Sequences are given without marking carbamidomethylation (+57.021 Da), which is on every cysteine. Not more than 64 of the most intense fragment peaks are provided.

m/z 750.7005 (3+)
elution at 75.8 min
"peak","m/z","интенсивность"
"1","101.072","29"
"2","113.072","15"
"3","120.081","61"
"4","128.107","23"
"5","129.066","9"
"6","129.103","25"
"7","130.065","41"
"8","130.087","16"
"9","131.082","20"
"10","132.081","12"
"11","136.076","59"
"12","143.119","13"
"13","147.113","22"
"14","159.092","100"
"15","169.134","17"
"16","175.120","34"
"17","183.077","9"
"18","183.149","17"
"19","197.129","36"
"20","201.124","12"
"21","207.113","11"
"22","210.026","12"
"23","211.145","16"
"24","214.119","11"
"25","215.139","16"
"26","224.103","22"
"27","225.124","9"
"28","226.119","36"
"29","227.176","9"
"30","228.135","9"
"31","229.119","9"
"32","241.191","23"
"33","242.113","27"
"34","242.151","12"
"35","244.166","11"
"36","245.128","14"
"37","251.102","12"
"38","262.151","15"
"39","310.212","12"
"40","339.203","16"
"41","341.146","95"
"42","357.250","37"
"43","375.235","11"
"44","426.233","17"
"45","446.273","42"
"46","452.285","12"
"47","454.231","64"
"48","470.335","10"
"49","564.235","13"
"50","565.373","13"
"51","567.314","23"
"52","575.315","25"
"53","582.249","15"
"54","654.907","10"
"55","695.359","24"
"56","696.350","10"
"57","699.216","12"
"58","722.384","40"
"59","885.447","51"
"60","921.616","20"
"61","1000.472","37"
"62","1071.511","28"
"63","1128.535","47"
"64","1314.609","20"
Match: (+42.01)-AQPQDLIQWGADYFEALSR
Chance of being right: 99%
Other possibilities: none found
PTMs: acetylation on the N-terminus
Monoisotopic mass: 2249.0753 Da
Error: +1.9 ppm
Share of listed intensity explained: 61%
Protein match: Ropporin-1B (ROPN1B, Q9BZX4)
Species: Homo sapiens
Measured neutral mass: 2249.080 Da
Labelled peaks: immonium Q at 101.07; immonium F at 120.08; internal GA at 129.07; immonium Y at 136.08; immonium W at 159.09; y1+ at 175.12; internal LS at 201.12; a2+ at 214.12; b2-H2O+ at 224.10; internal QP at 226.12; internal LI at 227.18; internal DL at 229.12; b2+ at 242.11; internal IQ at 242.15; y2+ at 262.15; internal PQD at 341.15; y3+ at 375.24; y4+ at 446.27; internal PQDL at 454.23; internal PQDLI at 567.31; y5+ at 575.32; b5+ at 582.25; y6+ at 722.38; y7+ at 885.45; y8+ at 1000.47; y9+ at 1071.51; y10+ at 1128.54; y11+ at 1314.61

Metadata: Organism(s): Homo sapiens. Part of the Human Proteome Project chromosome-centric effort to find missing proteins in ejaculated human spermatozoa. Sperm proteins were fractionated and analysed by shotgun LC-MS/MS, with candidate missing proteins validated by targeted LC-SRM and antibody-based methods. The proteins underwent trypsin digestion. The fragmentation method was HCD.